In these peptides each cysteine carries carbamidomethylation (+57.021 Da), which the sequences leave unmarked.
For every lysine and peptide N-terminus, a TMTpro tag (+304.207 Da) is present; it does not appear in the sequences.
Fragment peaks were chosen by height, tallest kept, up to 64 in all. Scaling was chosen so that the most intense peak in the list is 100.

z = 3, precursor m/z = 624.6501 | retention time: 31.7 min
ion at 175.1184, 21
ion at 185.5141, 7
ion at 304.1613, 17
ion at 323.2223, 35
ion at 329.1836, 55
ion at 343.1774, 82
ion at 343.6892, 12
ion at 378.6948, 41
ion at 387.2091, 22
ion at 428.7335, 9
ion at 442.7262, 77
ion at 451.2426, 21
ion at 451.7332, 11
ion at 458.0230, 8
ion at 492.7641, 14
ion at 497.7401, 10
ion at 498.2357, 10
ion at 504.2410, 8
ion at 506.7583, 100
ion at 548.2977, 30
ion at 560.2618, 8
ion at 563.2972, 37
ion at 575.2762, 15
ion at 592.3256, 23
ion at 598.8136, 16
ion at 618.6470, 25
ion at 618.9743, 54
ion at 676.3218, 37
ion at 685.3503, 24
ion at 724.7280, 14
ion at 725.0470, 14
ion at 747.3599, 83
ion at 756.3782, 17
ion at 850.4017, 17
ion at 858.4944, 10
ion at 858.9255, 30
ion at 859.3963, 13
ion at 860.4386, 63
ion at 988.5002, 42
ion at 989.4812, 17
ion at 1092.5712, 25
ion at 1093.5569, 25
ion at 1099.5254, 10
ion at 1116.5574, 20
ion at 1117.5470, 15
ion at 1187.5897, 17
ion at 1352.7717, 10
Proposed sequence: QDHAQQLATAAEER
How sure: 98%
Close rivals: none
PTMs: only the fixed ones; Molecular formula: C71[13C]7H127N23[15N]2O28; Theoretical neutral mass: 1870.9458 Da; Precursor mass error: -9.2 ppm; Matched intensity: 67%; Bonds covered: 11 of 13; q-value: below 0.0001; Protein: Nuclear mitotic apparatus protein 1 (NUMA1, Q14980); Residues whose order the peaks leave open: Q1-D2, A11-E12
Annotated peaks: b6²⁺ = 506.7583 | y7 = 747.3599 | b3²⁺ = 343.1774 | b5²⁺ = 442.7262 | y8 = 860.4386 | precursor-NH3³⁺ = 618.9743 | y9 = 988.5002 | b4²⁺ = 378.6948 | y6 = 676.3218 | b7²⁺ = 563.2972 | b2 = 548.2977 | precursor-H2O³⁺ = 618.6470 | b3 = 685.3503 | y1 = 175.1184 | y10 = 1116.5574 | b4 = 756.3782 | y2 = 304.1613 | y11 = 1187.5897 | b8²⁺ = 598.8136 | y5 = 575.2762 | b6-NH3²⁺ = 498.2357 | y10-NH3 = 1099.5254 | y4 = 504.2410

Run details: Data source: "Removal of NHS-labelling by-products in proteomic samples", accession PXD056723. Species in the dataset: Homo sapiens and Bos taurus. Experimental condition: strain: Expi293; material: cell line tryptic peptides; treatment: Tris quench. The enzyme used for digestion was trypsin. The peptide ions were fragmented by HCD; the mass spectrometer was Orbitrap Ascend.